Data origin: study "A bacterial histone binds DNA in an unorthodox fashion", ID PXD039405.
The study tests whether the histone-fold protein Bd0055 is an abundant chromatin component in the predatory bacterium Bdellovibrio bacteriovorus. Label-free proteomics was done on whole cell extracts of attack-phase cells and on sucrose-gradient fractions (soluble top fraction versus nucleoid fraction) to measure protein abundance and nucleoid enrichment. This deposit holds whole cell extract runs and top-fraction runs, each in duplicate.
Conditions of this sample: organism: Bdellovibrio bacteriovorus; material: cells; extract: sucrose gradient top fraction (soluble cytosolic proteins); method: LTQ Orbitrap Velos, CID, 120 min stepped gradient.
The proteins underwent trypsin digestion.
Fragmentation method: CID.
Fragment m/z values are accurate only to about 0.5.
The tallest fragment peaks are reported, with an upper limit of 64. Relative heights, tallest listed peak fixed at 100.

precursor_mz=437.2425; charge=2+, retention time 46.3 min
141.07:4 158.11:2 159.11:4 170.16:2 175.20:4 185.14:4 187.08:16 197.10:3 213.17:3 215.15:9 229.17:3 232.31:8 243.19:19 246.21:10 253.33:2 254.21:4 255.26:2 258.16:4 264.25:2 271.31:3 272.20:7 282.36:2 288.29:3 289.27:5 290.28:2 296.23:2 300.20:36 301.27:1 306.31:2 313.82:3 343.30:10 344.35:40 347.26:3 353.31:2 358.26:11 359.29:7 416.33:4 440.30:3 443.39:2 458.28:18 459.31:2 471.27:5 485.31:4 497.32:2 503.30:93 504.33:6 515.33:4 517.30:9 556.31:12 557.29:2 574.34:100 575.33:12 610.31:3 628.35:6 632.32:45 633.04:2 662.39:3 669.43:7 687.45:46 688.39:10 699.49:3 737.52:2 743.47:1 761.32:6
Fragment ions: {"574.34": "y6", "503.30": "y5", "687.45": "y7", "344.35": "y7++", "300.20": "b3", "243.19": "y5-H2O++", "458.28": "b5", "187.08": "b2", "556.31": "y6-H2O", "575.33": "y6 iso1", "246.21": "y2", "343.30": "a4", "688.39": "y7 iso1", "359.29": "y3", "272.20": "a3", "669.43": "y7-H2O", "628.35": "b7", "504.33": "y5 iso1", "159.11": "a2", "175.20": "y1", "515.33": "b6", "485.31": "y5-H2O", "416.33": "y4", "229.17": "y2-NH3", "440.30": "b5-H2O", "699.49": "b8", "610.31": "b7-H2O", "353.31": "b4-H2O", "497.32": "b6-H2O", "158.11": "y1-NH3", "459.31": "b5 iso1"}
Best candidate: GEIASGIAR [99%]
Chemical formula: C36H64N12O13
Precursor mass error: -1.3 ppm
Explained intensity: 76%
Backbone bonds with an ion: 7 of 8
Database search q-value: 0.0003
Taxon: Bdellovibrio bacteriovorus
Residues whose order the peaks leave open: G1-E2